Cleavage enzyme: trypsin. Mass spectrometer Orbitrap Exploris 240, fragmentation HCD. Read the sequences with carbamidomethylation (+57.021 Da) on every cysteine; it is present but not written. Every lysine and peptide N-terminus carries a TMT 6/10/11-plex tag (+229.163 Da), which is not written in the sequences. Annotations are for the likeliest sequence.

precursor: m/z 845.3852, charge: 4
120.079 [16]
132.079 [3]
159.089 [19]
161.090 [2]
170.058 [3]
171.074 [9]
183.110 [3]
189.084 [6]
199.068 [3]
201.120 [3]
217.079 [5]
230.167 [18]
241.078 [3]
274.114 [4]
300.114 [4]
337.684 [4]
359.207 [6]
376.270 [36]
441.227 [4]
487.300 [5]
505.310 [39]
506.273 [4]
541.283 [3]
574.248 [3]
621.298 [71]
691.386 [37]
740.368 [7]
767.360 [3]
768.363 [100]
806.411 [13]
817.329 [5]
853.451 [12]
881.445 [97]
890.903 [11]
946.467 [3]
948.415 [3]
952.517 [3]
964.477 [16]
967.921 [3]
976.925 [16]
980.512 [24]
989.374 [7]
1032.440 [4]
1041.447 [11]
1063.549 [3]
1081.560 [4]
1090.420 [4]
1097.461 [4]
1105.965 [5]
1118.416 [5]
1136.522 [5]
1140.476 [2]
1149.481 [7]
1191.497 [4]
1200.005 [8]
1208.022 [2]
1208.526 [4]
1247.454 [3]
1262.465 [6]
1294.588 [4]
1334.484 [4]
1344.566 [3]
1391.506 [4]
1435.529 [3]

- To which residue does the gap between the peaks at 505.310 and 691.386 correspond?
  That is a gap of 186.076, so it matches tryptophan (W) (residue mass 186.079).

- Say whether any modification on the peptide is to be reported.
  No, none to report.

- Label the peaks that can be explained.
  immonium F 120.079; immonium W 159.089; int(TS-CO) 161.090; int(TS-H2O) 171.074; int(VT-H2O) 183.110; int(TS) 189.084; int(SE-H2O) 199.068; int(VT) 201.120; int(SE) 217.079; tag ion 230.167; y3-NH3++ 337.684; b1 359.207; y1 376.270; y2-H2O 487.300; y2 505.310; b2 506.273; b3 621.298; y3 691.386; a4 740.368; b4 768.363; y4 806.411; a5 853.451; b5 881.445; y14++ 890.903; y6-H2O 946.467; y15++ 948.415; a6 952.517; y6 964.477; y16-H2O++ 967.921; y16++ 976.925; b6 980.512; y17-H2O++ 1032.440; y17++ 1041.447; b7-H2O 1063.549; b7 1081.560; y18-NH3++ 1097.461; y18++ 1105.965; y8 1136.522; y19-H2O++ 1140.476; y19++ 1149.481; y20-NH3++ 1191.497; y20++ 1200.005; b20++ 1208.022; b20++ iso1 1208.526; y10 1294.588; b23++ 1344.566

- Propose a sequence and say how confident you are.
  1. EFDFLVTSEEGDNESRSAGDGTDWEK: 99%

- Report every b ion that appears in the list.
  b1, b2, b3, b4, b5, b6, b7, b20 and b23.